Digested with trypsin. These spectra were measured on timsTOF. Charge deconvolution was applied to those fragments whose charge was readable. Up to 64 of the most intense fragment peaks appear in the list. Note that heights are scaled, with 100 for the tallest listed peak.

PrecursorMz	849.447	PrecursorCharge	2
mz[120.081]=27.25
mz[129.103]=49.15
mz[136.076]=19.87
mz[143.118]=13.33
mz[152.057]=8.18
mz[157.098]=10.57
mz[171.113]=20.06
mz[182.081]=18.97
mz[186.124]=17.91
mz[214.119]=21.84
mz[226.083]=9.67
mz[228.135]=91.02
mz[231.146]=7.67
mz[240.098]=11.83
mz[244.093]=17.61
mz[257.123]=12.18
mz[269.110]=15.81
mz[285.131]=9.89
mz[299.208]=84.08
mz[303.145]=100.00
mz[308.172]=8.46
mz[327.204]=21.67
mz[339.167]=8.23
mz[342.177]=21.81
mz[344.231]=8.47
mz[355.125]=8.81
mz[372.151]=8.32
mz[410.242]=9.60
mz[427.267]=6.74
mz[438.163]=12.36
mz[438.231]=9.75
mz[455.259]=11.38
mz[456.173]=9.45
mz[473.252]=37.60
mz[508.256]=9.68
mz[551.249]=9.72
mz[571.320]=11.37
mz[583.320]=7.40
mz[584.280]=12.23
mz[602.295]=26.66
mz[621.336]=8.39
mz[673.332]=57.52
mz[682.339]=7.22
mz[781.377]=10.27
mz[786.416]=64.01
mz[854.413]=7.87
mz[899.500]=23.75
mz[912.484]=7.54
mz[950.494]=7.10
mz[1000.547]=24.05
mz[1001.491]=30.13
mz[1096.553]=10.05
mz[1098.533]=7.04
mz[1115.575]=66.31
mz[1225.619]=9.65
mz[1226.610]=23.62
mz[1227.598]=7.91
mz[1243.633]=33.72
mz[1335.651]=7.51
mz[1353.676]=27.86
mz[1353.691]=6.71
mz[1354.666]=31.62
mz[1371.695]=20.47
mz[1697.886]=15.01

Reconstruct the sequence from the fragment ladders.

Taking the precursor at m/z 849.447 with its charge of 2+, we get a neutral mass of 1696.879 Da.

y ions: C-terminus first, starting mass water plus a proton (19.018):
y2 303.145: +284.127 = a gap, perhaps F + H
y4 473.252: +170.107 = a gap, perhaps A + V, or G + L/I
y5 602.295: +129.043 = E
y6 673.332: +71.037 = A
y7 786.416: +113.084 = L/I
y8 899.500: +113.084 = L/I
y9 1000.547: +101.047 = T
y10 1115.575: +115.028 = D
y11 1243.633: +128.058 = Q
y12 1371.695: +128.062 = Q
The whole peptide (MH+) lies 326.19 above the last y ion, matching residues left unassigned

The b ions, taken from the N-terminus, build up from a proton (1.007):
b2 171.113: +170.106 = a gap, perhaps A + V, or G + L/I
b3 228.135: +57.022 = G
b4 327.204: +99.069 = V
b5 455.259: +128.055 = Q
b6 583.320: +128.061 = Q
b? 912.484: +329.164 = residues left unassigned

Putting the steps together: [170.106 Da]GVQQDTLLAE[170.107 Da][284.127 Da]. This is not a full sequence. L is written for L/I.

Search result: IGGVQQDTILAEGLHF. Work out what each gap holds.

IG accounts for the 170.106 gap (calc. 170.106).
GL accounts for the 170.107 gap (calc. 170.106).
HF accounts for the 284.127 gap (calc. 284.127).
Calculated mass 1696.878 Da; observed 1696.879 Da.

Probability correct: 0.99
Assigned peaks:
ion	m/z
imm. F	120.081
internal-GV-CO	129.103
a2	143.118
internal-GV	157.098
b2	171.113
internal-GGV	214.119
b3	228.135
internal-QD	244.093
internal-QQ	257.123
a4	299.208
y2	303.145
internal-GLH	308.172
b4	327.204
internal-GGVQ	342.177
internal-QQD	372.151
a5	427.267
b5-NH3	438.231
b5	455.259
y4	473.252
b6	583.320
y5-H2O	584.280
y5	602.295
y6	673.332
y7	786.416
y8	899.500
b9	912.484
y9	1000.547
y10	1115.575
y11-NH3	1226.610
y11	1243.633
y12-H2O	1353.676
y12-NH3	1354.666
y12	1371.695
prec	1697.886